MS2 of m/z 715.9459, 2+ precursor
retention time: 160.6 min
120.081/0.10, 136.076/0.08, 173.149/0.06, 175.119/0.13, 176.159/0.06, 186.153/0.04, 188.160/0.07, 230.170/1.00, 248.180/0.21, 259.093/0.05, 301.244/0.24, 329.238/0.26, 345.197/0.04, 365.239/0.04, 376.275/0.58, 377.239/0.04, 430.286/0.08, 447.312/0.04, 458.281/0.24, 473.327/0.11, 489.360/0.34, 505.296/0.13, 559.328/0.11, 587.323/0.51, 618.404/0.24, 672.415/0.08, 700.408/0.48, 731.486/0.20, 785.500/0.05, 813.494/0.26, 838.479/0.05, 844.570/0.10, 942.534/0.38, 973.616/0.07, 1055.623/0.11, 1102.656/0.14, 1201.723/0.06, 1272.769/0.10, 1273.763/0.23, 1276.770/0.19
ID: [+229.1629]-VEELIEIK[+229.1629] (99%)
Mods: a TMT 6/10/11-plex tag on the N-terminus and a TMT 6/10/11-plex tag on K8; Monoisotopic mass: 1429.8798 Da; Matched intensity: 76%; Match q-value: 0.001; Precursor neutral mass: 1429.877 Da; Order not fixed by the main ion series: none
Marked peaks: 376.275 (y1), 489.360 (y2), 618.404 (y3), 731.486 (y4), 844.570 (y5), 973.616 (y6), 1102.656 (y7), 329.238 (b1), 458.281 (b2), 587.323 (b3), 700.408 (b4), 813.494 (b5), 942.534 (b6), 1055.623 (b7), 301.244 (a1), 430.286 (a2), 559.328 (a3), 672.415 (a4), 785.500 (a5), 259.093 (int. EE), 230.170 (whole tag)

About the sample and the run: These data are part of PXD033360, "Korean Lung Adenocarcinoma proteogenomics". Source species: Homo sapiens. Cleavage enzyme: trypsin. MS2 spectra: HCD, acquired on Q Exactive.